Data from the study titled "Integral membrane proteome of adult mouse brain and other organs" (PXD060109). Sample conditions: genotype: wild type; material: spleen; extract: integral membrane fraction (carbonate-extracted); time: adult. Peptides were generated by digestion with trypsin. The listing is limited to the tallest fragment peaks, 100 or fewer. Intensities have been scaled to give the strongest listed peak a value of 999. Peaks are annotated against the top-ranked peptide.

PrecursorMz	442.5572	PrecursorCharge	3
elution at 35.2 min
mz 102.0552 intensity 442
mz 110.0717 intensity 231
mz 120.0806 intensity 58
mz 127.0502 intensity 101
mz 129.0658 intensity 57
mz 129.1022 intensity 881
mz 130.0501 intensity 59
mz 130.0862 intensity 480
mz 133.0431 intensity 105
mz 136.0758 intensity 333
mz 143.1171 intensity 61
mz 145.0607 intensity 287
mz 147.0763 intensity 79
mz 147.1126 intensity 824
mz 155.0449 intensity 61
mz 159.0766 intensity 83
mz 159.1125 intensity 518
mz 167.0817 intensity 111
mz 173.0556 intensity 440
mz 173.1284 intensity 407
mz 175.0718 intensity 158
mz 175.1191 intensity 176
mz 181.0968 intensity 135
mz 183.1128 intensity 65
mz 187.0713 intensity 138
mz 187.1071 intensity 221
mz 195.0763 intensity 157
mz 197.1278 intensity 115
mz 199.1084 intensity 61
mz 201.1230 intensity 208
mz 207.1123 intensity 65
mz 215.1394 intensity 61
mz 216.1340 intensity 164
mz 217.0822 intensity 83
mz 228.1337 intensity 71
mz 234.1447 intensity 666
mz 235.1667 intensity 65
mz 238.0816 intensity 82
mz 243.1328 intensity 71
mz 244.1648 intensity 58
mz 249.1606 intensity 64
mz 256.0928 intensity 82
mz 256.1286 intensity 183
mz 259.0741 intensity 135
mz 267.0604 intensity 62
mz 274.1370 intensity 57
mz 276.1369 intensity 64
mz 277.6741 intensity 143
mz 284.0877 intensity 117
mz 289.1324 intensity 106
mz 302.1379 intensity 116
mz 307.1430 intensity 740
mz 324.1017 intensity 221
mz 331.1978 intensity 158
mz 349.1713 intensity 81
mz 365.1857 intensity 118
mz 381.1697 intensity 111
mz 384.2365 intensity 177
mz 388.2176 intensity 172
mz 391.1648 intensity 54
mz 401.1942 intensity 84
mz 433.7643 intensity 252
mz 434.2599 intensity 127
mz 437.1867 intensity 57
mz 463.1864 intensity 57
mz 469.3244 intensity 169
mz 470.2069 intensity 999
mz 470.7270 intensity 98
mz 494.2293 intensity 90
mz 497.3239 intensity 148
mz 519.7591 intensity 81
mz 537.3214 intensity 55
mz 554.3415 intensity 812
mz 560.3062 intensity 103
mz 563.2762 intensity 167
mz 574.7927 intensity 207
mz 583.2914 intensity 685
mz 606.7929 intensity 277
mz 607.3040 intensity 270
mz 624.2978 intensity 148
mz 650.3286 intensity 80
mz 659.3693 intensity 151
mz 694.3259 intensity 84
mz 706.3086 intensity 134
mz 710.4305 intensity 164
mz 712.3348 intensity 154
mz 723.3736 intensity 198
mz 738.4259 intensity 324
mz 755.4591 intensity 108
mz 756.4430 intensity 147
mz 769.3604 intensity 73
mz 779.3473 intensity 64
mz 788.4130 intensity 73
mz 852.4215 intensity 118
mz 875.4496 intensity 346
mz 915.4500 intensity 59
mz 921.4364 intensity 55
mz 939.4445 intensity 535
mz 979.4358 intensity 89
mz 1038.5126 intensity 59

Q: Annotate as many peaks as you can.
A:
147.1126	y1 +K
234.1447	y2 +S
349.1713	y3 +D
624.2978	y5 +M(+15.99)K
723.3736	y6 +V
939.4445	y8 +SE
1038.5126	y9 +V
519.7591	y9++
563.2762	y10++ +S
606.7929	y11++ +S
201.1230	b2 +IS
129.1022	y1-H2O
130.0862	y1-NH3
216.1340	y2-H2O
560.3062	y5-CH4SO
659.3693	y6-CH4SO
788.4130	y7-CH4SO
875.4496	y8-CH4SO
921.4364	y8-H2O
574.7927	y11-CH4SO++
183.1128	b2-H2O
173.1284	a2
256.1286	internal SSV-H2O
274.1370	internal SSV
391.1648	internal M(+15.99)KD
463.1864	internal SEVM(+15.99)
102.0552	E immonium

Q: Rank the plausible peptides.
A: ISSVSEVM(+15.99)KDSK
Confidence in the match: near certain, 99%
Other possibilities: none
Further peaks fit a co-eluting peptide: RLNIGPSK/2 at m/z 442.77, with y3 331.1978, b3 384.2365, y4 388.2176, b5 554.3415, b7 738.4259